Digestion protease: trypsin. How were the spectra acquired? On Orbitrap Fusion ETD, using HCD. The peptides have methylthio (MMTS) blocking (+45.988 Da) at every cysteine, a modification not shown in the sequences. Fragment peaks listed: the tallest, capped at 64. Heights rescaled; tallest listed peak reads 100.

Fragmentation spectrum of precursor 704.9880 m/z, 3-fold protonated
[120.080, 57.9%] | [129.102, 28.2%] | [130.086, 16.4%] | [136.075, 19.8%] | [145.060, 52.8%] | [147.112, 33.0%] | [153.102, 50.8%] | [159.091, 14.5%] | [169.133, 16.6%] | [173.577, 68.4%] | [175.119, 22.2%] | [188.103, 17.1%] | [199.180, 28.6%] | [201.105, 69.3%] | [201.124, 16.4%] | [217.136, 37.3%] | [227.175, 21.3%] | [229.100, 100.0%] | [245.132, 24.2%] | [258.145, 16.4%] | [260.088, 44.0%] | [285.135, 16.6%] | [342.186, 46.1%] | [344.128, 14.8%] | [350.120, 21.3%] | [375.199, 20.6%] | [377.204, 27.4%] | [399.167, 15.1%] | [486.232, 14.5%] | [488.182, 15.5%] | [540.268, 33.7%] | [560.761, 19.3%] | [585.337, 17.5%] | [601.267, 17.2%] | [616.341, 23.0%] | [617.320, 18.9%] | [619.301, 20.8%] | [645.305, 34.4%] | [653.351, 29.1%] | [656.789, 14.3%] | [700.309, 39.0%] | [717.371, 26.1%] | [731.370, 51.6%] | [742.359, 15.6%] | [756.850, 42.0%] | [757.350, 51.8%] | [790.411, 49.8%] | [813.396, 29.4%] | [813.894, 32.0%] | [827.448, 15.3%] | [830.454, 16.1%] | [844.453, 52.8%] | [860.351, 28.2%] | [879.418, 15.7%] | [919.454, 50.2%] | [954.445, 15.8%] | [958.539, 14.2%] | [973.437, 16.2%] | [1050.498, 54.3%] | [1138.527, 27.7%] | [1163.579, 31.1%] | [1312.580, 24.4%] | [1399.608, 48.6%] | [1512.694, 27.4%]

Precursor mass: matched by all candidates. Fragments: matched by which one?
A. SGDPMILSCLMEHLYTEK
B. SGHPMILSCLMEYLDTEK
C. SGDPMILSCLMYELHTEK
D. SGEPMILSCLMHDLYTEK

A, which is SGDPMILSCLMEHLYTEK.

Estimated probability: 99%
Ions assigned: y1-H2O at 129.102, y1-NH3 at 130.086, imm. Y at 136.075, b2 at 145.060, y1 at 147.112, y2-H2O at 258.145, b3 at 260.088, PMI internal at 342.186, DPM internal at 344.128, LSC internal at 350.120, y3 at 377.204, b5 at 488.182, y4 at 540.268, b6 at 601.267, y5 at 653.351, y10(2+) at 656.789, y11(2+) at 700.309, y12(2+) at 756.850, y12(2+)+i at 757.350, y6 at 790.411, y13(2+) at 813.396, y13(2+)+i at 813.894, y7 at 919.454, y8 at 1050.498, y9 at 1163.579, y10 at 1312.580, y11 at 1399.608, y12 at 1512.694
Further peaks fit a co-eluting peptide: VPWDFPPDTTLLDLQNNK/3 at m/z 705.02, with y3 at 375.199, y5 at 616.341, b5 at 645.305, y6 at 731.370, b6 at 742.359, y7 at 844.453